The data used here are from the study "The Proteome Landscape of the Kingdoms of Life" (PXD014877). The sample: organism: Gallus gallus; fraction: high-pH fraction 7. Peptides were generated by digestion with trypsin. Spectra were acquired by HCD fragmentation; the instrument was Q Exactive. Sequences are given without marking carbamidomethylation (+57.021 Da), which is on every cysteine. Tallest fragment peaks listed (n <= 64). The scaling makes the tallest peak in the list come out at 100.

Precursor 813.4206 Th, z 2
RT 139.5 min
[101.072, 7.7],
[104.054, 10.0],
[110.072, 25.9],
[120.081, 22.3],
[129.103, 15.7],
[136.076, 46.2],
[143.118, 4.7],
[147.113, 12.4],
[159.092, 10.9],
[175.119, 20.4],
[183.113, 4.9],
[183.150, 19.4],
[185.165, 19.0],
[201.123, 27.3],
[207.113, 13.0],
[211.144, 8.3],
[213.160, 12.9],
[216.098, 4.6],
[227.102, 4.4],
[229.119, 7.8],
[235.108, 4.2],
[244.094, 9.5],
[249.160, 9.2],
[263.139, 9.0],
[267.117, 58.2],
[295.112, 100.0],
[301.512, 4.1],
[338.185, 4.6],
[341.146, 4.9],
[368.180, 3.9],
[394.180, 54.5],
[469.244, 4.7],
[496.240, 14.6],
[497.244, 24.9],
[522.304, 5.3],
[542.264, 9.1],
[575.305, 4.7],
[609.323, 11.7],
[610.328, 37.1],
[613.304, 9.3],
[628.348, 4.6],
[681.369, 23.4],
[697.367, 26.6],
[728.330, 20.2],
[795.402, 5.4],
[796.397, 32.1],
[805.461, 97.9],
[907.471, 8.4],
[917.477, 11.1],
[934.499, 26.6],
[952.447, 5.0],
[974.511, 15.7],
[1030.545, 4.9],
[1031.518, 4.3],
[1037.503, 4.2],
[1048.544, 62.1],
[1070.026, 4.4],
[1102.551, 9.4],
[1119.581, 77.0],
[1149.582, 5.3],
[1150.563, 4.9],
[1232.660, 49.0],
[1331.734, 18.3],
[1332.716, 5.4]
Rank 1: MYVLANEPSVALYR (confidence 99%)
Modifications: none | Precursor error: -1.0 ppm | Explained intensity: 60% | Bond coverage: 9 of 13 | Protein: BLOC-1 related complex subunit 8 (BORCS8, A0A8V1AKF3) | Protein positions: 21-34 | Taxon: Gallus gallus | Observed mass: 1624.827 Da | Residues whose order the peaks leave open: M1-Y2, P8-V10, A11-L12
Labelled peaks:
| m/z | ion |
|---|---|
| 104.054 | immonium M |
| 136.076 | immonium Y |
| 175.119 | y1 |
| 185.165 | VL-CO internal |
| 213.160 | VL internal |
| 216.098 | NE-CO internal |
| 227.102 | EP internal |
| 244.094 | NE internal |
| 263.139 | YV internal |
| 267.117 | a2 |
| 295.112 | b2 |
| 338.185 | y2 |
| 341.146 | NEP internal |
| 394.180 | b3 |
| 522.304 | y4 |
| 805.461 | y7 |
| 917.477 | y8-NH3 |
| 934.499 | y8 |
| 1031.518 | y9-NH3 |
| 1048.544 | y9 |
| 1102.551 | y10-NH3 |
| 1119.581 | y10 |
| 1232.660 | y11 |
| 1331.734 | y12 |